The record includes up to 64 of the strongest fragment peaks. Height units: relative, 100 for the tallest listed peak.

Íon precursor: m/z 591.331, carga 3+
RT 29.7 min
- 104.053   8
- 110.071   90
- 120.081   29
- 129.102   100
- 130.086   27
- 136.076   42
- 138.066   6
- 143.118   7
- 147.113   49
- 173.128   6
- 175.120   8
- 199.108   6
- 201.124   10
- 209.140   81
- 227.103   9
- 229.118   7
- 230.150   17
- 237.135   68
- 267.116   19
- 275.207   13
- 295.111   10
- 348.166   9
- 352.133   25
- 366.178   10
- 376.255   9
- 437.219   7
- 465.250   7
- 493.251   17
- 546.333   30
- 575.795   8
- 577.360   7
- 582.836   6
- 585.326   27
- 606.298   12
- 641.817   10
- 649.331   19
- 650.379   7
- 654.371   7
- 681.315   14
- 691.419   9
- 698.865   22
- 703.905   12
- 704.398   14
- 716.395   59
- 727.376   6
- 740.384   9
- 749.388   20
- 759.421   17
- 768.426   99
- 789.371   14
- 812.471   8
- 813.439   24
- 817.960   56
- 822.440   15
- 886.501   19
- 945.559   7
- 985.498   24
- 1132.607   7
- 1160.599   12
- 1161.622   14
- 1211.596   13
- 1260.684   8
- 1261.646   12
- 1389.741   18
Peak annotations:
| m/z | ion |
|---|---|
| 147.113 | y1 |
| 275.207 | y2 |
| 376.255 | y3 |
| 546.333 | y9^2 |
| 654.371 | y11^2 |
| 703.905 | y12^2 |
| 768.426 | y13^2 |
| 817.960 | y14^2 |
| 237.135 | b2 |
| 366.178 | b3 |
| 465.250 | b4 |
| 681.315 | b6 |
| 575.795 | b10^2 |
| 649.331 | b11^2 |
| 698.865 | b12^2 |
| 749.388 | b13^2 |
| 813.439 | b14^2 |
| 129.102 | y1-H2O |
| 130.086 | y1-NH3 |
| 759.421 | y13-H2O^2 |
| 348.166 | b3-H2O |
| 740.384 | b13-H2O^2 |
| 209.140 | a2 |
| 585.326 | p-H2O^3 |
| 173.128 | internal VT-CO |
| 201.124 | internal VT |
| 229.118 | internal VE |
| 230.150 | internal TK |
| 110.071 | immonium H |
| 120.081 | immonium F |
Matches:
1) HVEVTDAIREFVTKK (0.99)
Molecular formula: C79H130N22O24; Intensity explained: 66%; Backbone bonds with an ion: 10 of 14; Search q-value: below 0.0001; Protein match: Ribosome hibernation promoting factor (Amuc_0999, B2UQU2); Neutral mass: 1770.971 Da; Residues whose order the peaks leave open: T5-D6, A7-E10

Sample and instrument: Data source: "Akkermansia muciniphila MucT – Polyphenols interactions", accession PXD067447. Sample species: Akkermansia muciniphila ATCC BAA-835. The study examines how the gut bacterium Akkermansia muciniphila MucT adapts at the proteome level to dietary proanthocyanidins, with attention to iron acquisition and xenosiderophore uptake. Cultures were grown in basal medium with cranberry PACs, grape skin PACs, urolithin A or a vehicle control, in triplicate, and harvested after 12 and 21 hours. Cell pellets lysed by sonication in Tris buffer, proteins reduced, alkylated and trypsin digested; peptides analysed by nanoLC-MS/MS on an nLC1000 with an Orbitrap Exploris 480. Digestion was done with trypsin. Setup: Orbitrap Exploris 480, HCD.